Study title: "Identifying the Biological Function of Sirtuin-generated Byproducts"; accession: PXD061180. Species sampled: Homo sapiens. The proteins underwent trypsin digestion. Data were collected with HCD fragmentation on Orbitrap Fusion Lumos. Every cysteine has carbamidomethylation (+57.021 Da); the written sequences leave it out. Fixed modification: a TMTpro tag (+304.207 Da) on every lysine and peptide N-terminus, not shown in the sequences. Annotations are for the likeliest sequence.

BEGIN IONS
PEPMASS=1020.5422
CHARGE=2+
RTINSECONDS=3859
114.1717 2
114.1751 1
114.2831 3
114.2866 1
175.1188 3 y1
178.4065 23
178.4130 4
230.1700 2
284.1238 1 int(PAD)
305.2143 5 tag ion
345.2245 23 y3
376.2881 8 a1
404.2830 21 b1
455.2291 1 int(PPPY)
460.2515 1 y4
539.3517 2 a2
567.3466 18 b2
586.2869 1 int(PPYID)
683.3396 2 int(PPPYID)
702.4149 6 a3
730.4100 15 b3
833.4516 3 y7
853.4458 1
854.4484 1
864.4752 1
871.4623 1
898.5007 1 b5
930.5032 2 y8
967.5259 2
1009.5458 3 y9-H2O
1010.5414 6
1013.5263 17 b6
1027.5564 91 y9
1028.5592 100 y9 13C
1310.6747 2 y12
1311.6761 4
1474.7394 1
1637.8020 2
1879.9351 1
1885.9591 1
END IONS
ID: VYYPADPPPYIDGIR, secure, 99%
Chemical formula: C91[13C]7H143N19[15N]2O26 | Theoretical neutral mass: 2039.0689 Da | Error: +0.5 ppm | Share of listed intensity explained: 85% | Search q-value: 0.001 | Protein: Calpain-7 (CAPN7, Q9Y6W3) | Location: 618-632 | Neutral mass: 2039.070 Da | Stretches of unproven order: P4-A5, P9-I11, G13-I14